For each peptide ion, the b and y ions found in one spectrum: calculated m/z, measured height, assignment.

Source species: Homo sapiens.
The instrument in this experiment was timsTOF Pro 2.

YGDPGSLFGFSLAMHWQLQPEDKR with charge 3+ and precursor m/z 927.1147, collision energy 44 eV
303.214;522 (y(2))
336.119;387 (b(3))
418.241;632 (y(3))
490.193;516 (b(5))
577.225;599 (b(6))
600.312;658 (y(9)^2)
644.336;251 (y(5))
690.309;303 (b(7))
769.880;658 (y(12)^2)
772.395;316 (y(6))
826.422;735 (y(13)^2)
837.378;58 (b(8))
869.938;458 (y(14)^2)
885.479;264 (y(7))
894.399;412 (b(9))
943.473;806 (y(15)^2)
971.983;586 (y(16)^2)
1013.537;322 (y(8))
1041.468;451 (b(10))
1045.517;999 (y(17)^2)
1068.504;348 (b(19)^2)
1102.059;728 (y(18)^2)
1145.576;445 (y(19)^2)
1174.086;251 (y(20)^2)
1222.613;870 (y(21)^2)
1239.065;400 (b(22)^2)
1280.126;129 (y(22)^2)

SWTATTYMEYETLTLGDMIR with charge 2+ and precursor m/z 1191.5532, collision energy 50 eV
274.119;666 (b(2))
419.243;333 (y(3))
547.251;659 (b(5))
591.292;366 (y(5))
648.299;559 (b(6))
704.376;999 (y(6))
805.424;519 (y(7))
811.362;446 (b(7))
918.508;400 (y(8))
942.403;406 (b(8))
1019.555;386 (y(9))
1071.445;539 (b(9))
1311.661;226 (y(11))
1363.551;293 (b(11))
1440.704;220 (y(12))

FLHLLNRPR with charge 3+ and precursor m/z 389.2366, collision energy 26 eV
328.204;432 (y(5)^2)
384.746;999 (y(6)^2)
398.219;359 (b(3))
428.273;44 (y(3))
453.275;514 (y(7)^2)
509.817;650 (y(8)^2)
542.316;364 (y(4))
655.400;679 (y(5))
768.484;257 (y(6))
905.543;281 (y(7))

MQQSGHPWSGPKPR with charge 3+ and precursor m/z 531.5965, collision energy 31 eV
272.172;288 (y(2))
400.267;762 (y(3))
462.756;899 (y(8)^2)
531.286;654 (y(9)^2)
554.341;510 (y(5))
559.796;848 (y(10)^2)
603.312;819 (y(11)^2)
641.373;352 (y(6))
667.342;999 (y(12)^2)
731.371;683 (y(13)^2)
827.452;489 (y(7))
924.505;604 (y(8))
1096.463;79 (b(10))
1118.585;676 (y(10))

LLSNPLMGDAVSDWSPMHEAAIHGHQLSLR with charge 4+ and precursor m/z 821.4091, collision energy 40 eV
375.235;540 (y(3))
428.250;605 (b(4))
566.323;49 (y(10)^2)
601.841;437 (y(11)^2)
616.378;59 (y(5))
638.387;670 (b(6))
666.363;686 (y(12)^2)
753.437;421 (y(6))
769.428;238 (b(7))
800.412;680 (y(14)^2)
810.458;330 (y(7))
848.939;648 (y(15)^2)
892.455;540 (y(16)^2)
941.476;302 (b(9))
947.517;405 (y(8))
985.494;735 (y(17)^2)
1012.513;178 (b(10))
1043.008;362 (y(18)^2)
1060.601;583 (y(9))
1076.495;49 (b(20)^2)
1086.524;637 (y(19)^2)
1136.058;356 (y(20)^2)
1171.577;351 (y(21)^2)
1202.675;54 (y(11))
1257.601;999 (y(23)^2)
1323.121;281 (y(24)^2)